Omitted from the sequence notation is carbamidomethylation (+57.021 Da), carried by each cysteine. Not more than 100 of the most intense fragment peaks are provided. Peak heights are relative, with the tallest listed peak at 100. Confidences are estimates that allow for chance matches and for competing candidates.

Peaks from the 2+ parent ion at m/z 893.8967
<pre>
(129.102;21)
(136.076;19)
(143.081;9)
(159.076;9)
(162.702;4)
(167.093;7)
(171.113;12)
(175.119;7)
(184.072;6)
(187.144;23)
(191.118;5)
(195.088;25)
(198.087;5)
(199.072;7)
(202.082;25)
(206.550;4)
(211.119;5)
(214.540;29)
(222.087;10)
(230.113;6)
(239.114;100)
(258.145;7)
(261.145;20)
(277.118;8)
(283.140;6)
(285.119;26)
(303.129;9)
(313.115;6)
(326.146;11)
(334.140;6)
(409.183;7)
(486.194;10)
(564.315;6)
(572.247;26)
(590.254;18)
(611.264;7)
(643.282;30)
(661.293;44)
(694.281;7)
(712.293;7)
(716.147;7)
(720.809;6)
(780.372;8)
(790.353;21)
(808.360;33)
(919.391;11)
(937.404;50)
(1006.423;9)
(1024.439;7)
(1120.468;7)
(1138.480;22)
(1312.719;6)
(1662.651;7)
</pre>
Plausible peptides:
1. THSTYAFESNTNSVAAS [99%]
Molecular formula: C75H111N21O30
Theoretical neutral mass: 1785.7806 Da
Mass error: -1.0 ppm
Matched intensity: 71%
Cleavages seen: 9 of 16
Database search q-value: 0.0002
Organism: Saccharomyces cerevisiae
Observed mass: 1785.779 Da
Cleavage: one end was not made by the enzyme
Order not shown by the fragments: T1-H2, T4-Y5, T11-S13, V14-S17
Interpreted peaks:
136.076	imm. Y
143.081	int(AA)
159.076	y2-H2O
171.113	int(VA)
184.072	int(SN-H2O)
202.082	int(SN)
211.119	a2
230.113	y3-H2O
239.114	b2
258.145	int(SVA)
277.118	int(FE)
285.119	int(SNT-H2O)
303.129	int(SNT)
326.146	b3
409.183	b4-H2O
572.247	b5-H2O
590.254	b5
611.264	b11-H2O++
643.282	b6-H2O
661.293	b6
712.293	b13-NH3++
720.809	b13++
780.372	a7
790.353	b7-H2O
808.360	b7
919.391	b8-H2O
937.404	b8
1006.423	b9-H2O
1024.439	b9
1120.468	b10-H2O
1138.480	b10

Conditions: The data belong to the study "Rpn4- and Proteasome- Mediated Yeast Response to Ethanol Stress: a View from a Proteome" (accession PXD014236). Sample: Saccharomyces cerevisiae. Proteins were digested with trypsin. Instrument: Q Exactive HF.